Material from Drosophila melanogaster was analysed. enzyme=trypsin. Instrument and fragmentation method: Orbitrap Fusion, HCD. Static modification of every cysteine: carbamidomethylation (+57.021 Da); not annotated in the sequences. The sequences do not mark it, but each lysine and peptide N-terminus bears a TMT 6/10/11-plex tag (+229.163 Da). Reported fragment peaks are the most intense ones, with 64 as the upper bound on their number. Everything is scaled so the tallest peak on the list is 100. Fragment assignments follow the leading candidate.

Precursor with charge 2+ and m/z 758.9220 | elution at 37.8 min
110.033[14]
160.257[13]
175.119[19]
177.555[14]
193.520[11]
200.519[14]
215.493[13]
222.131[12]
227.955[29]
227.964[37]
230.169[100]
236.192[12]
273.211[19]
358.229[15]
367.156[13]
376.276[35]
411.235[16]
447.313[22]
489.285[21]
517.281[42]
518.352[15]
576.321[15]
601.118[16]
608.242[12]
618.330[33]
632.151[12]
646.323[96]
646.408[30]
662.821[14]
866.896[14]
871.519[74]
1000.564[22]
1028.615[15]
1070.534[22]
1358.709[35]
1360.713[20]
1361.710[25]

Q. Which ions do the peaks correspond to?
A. 230.17 is whole tag; 273.21 is a1; 376.28 is y1; 447.31 is y2; 489.29 is a3; 517.28 is b3; 518.35 is y3; 618.33 is a4; 646.32 is b4; 646.41 is y5; 871.52 is y8; 1000.56 is y9; 1070.53 is b10

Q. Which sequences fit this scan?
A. ASEEPGAGAAAK
Probability correct: 99%
Competing matches: none close